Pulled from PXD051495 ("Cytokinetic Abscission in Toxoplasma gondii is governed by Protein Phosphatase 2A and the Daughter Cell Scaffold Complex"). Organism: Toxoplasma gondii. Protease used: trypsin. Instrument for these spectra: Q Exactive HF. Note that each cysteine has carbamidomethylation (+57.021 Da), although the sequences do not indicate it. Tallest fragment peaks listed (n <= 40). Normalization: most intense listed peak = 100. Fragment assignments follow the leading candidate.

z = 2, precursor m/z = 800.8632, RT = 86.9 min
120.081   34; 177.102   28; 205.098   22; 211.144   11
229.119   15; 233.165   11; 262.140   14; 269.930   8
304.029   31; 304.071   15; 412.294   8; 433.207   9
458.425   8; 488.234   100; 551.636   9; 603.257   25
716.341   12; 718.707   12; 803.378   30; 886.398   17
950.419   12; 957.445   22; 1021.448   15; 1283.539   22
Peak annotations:
| m/z | ion |
|---|---|
| 262.140 | y2 |
| 488.234 | y4 |
| 603.257 | y5 |
| 716.341 | y6 |
| 803.378 | y7 |
| 950.419 | y8 |
| 1021.448 | y9 |
| 1283.539 | y11 |
| 205.098 | b2 |
| 433.207 | b4 |
| 957.445 | y9-CH4SO |
| 177.102 | a2 |
| 229.119 | LD internal |
| 120.081 | Imm-F |
Top hit: GFLDFAM[Oxidation]SIDPEDK
ID confidence: 99%
Modified residues: oxidation on M7
Chemical formula: C71H105N15O25S
Precursor mass error: -0.5 ppm
Matched intensity: 74%
Cleavages seen: 10 of 13
Residues the ladder does not order: G1-F2, P11-E12, D13-K14